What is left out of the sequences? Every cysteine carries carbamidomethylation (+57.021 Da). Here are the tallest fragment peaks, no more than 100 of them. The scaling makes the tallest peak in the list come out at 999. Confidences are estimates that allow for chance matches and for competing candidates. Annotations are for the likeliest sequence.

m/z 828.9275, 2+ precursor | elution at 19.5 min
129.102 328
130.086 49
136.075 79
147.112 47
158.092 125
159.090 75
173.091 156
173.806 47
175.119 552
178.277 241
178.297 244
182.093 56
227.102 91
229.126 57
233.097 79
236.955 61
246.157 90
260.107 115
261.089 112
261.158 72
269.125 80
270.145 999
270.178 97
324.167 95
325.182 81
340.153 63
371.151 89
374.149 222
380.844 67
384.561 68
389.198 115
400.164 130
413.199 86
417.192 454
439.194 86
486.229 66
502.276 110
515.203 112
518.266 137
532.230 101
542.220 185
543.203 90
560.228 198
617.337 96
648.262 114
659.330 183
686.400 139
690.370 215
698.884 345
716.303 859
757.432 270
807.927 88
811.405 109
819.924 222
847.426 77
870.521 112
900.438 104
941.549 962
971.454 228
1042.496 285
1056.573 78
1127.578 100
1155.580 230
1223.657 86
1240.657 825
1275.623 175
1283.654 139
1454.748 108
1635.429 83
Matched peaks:
  175.12 y1 +R
  246.16 y2 +A
  502.28 y4 +QQ
  686.40 y6 +AL
  757.43 y7 +A
  870.52 y8 +I
  941.55 y9 +A
  1056.57 y10 +D
  1240.66 y12 +PS
  698.88 y13 2+ +R
  261.09 b2 +ME
  417.19 b3 +R
  716.30 b6 +PSD
  900.44 b8 +AI
  971.45 b9 +A
  486.23 b9 2+
  1042.50 b10 +A
  1155.58 b11 +L
  1283.65 b12 +Q
  158.09 y1-NH3
  229.13 y2-NH3
  1223.66 y12-NH3
  690.37 y13-NH3 2+
  400.16 b3-NH3
  233.10 a2
  389.20 a3
  819.92 precursor-H2O 2+
Candidate: MERPSDAIAALQQAR, almost certain
Modifications: none
Molecular formula: C68H117N23O23S
Calculated mass: 1655.8413 Da
Matched intensity: 55%
Backbone bonds with an ion: 12 of 14
Protein: Tetratricopeptide repeat protein 21B (Ttc21b, Q0HA38)
Species: Mus musculus
Observed mass: 1655.840 Da

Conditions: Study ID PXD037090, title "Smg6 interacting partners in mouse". Organism(s): Mus musculus. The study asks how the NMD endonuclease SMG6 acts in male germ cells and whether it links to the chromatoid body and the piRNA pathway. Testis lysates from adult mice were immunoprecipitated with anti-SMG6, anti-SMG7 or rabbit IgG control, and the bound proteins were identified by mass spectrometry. The protease used was trypsin. The mass spectrometer used was LTQ Orbitrap Elite, with HCD as the fragmentation method.